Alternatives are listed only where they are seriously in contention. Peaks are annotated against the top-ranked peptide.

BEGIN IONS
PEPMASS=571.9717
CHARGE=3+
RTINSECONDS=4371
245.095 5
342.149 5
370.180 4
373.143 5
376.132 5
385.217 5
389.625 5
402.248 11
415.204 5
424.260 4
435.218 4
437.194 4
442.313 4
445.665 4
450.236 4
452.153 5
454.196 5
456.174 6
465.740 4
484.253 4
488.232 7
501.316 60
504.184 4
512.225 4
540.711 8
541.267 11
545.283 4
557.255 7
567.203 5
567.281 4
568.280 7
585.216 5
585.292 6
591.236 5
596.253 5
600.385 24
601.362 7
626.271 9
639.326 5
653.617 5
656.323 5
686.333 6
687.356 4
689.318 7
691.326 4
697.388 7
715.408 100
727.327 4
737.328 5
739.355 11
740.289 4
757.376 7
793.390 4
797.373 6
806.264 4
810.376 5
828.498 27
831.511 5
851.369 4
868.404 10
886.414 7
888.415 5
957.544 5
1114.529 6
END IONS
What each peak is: 402.248 -> y3, 501.316 -> y4, 600.385 -> y5, 715.408 -> y6, 828.498 -> y7, 957.544 -> y8, 585.292 -> b6, 656.323 -> b7, 757.376 -> b8, 886.414 -> b9, 1114.529 -> b11, 385.217 -> y3-NH3, 567.281 -> b6-H2O, 868.404 -> b9-H2O
Rank 1: LAVEDGATEIDVVINR
Estimated confidence: very strong
Mods: none; Molecular formula: C73H124N20O27; Theoretical neutral mass: 1712.8945 Da; Mass error: -0.7 ppm; Protein: Deoxyribose-phosphate aldolase (DERA, Q9Y315); Protein positions: 145-160; Species: Homo sapiens; Order not shown by the fragments: L1-G6, I14-R16

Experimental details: The sample material stems from Homo sapiens. Experimental condition: material: cerebral cortex; clinical group: Alzheimer disease; extract: sarkosyl-insoluble fraction. Protein cleavage by trypsin. Analysis was carried out on timsTOF Pro.